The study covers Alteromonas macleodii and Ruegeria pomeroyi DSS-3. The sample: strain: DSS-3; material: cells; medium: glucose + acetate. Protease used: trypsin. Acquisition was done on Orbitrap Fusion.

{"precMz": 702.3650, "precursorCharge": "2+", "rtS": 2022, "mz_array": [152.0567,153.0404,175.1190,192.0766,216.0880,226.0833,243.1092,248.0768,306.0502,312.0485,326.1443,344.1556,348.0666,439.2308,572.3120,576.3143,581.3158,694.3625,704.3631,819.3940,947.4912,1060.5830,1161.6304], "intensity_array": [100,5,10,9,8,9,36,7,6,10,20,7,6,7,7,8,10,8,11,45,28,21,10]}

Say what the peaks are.
175.1190 = y(1), 226.0833 = b(2)-NH3, 243.1092 = b(2), 326.1443 = b(3)-H2O, 344.1556 = b(3), 439.2308 = b(4)-H2O, 572.3120 = y(11)-H2O++, 576.3143 = y(6), 581.3158 = y(11)++, 704.3631 = y(7), 819.3940 = y(8), 947.4912 = y(9), 1060.5830 = y(10), 1161.6304 = y(11)

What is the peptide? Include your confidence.
NQTLKDQGSSAVR
Certainty: confident

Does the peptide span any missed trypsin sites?
1 missed, following K5.